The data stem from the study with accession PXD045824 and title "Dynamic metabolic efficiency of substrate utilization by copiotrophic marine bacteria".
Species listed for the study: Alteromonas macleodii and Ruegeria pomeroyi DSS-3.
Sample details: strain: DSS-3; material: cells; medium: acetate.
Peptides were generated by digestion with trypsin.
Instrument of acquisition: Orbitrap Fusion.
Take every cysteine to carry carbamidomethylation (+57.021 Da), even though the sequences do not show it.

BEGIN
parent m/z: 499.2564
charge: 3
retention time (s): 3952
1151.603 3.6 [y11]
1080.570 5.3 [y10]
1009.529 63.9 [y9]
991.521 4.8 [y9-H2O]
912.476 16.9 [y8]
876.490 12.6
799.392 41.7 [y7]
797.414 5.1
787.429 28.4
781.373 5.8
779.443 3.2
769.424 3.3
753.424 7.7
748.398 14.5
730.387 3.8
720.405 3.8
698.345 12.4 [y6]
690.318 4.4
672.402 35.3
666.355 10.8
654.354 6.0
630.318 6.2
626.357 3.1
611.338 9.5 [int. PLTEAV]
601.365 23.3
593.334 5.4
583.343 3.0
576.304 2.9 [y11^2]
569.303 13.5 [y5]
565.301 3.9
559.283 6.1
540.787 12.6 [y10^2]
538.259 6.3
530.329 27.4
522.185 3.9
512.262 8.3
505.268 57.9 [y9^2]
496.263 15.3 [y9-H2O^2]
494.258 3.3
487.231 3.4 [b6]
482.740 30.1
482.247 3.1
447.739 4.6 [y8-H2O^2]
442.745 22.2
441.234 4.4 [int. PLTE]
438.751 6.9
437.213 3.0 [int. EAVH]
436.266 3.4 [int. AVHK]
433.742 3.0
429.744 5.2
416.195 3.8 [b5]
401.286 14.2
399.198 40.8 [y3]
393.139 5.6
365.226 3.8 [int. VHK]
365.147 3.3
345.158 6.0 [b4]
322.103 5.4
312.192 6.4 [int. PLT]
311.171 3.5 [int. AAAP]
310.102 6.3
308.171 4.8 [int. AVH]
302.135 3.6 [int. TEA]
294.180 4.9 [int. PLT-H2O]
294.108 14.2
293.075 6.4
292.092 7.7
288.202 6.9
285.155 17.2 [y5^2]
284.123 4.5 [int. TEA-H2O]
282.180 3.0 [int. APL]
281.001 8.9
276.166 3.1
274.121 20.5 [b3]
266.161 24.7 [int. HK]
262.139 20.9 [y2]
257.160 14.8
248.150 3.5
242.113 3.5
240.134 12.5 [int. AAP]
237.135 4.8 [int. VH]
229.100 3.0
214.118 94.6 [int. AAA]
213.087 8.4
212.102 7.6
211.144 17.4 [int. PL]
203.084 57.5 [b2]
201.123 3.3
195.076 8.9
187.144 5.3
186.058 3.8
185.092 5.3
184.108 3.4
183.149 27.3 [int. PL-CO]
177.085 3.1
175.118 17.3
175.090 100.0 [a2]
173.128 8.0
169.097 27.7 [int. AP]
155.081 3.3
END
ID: AMAAAAPLTEAVHKD
Conf.: high, 99%
Formula: C64H106N18O21S; Share of listed intensity explained: 61%; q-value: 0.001; From protein: Gamma-glutamyltranspeptidase, putative (SPO3411, Q5LN01); Taxon: Ruegeria pomeroyi; Specificity: one end was not made by the enzyme; Order taken from the database: A1-M2, A11-V12, K14-D15